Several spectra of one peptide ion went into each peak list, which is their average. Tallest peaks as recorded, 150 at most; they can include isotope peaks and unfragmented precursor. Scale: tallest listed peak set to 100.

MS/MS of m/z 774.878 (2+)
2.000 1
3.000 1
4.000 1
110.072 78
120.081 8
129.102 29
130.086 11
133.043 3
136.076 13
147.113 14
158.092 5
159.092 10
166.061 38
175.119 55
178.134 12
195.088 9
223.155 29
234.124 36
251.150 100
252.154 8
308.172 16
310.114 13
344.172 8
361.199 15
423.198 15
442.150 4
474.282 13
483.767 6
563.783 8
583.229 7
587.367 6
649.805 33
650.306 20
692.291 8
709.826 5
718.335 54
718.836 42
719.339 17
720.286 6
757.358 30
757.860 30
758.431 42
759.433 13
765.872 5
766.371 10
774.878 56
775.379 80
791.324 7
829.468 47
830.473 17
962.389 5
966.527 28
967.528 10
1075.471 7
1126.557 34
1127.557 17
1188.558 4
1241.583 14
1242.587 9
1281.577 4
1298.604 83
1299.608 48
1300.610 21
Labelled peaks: 110.072: Imm-H | 133.043: Imm-C(cam) | 158.092: y1-NH3 | 159.092: Imm-W | 175.119: y1 | 195.088: int(HG) | 223.155: a2 | 251.150: b2 | 252.154: b2 iso1 | 308.172: b3 | 310.114: int(HGD) | 344.172: y2-NH3 | 361.199: y2 | 423.198: b4 | 474.282: y3 | 483.767: y8^2+ | 563.783: y9^2+ | 583.229: b5 | 587.367: y4 | 649.805: y11^2+ | 650.306: y11^2+ iso1 | 692.291: a6 | 709.826: y12-NH3^2+ | 718.335: y12^2+ | 718.836: y12^2+ iso1 | 719.339: y12^2+ iso2 | 720.286: b6 | 758.431: y6 | 759.433: y6 iso1 | 765.872: p-H2O^2+ | 766.371: p-NH3^2+ | 774.878: p^2+ | 775.379: p^2+ iso1 | 791.324: b7 | 829.468: y7 | 830.473: y7 iso1 | 962.389: b9 | 966.527: y8 | 967.528: y8 iso1 | 1075.471: b10 | 1126.557: y9 | 1127.557: y9 iso1 | 1188.558: b11 | 1241.583: y10 | 1242.587: y10 iso1 | 1281.577: y11-NH3 | 1298.604: y11 | 1299.608: y11 iso1 | 1300.610: y11 iso2
Candidate: LHGDC[+57.0215]HAGNILWR
Assignment confidence: confident, 99%
Next best: none
Modifications: carbamidomethylation on C5 | Molecular formula: C67H101N23O18S | Theoretical neutral mass: 1547.7416 Da | Explained intensity: 84% | Bond coverage: 11 of 12 | Protein: Stress response kinase A (srkA, P0C0K3) | Position in protein: 198-210 | Organism: Escherichia coli

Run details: The sample was obtained from Escherichia coli. Fragment ions were generated by HCD.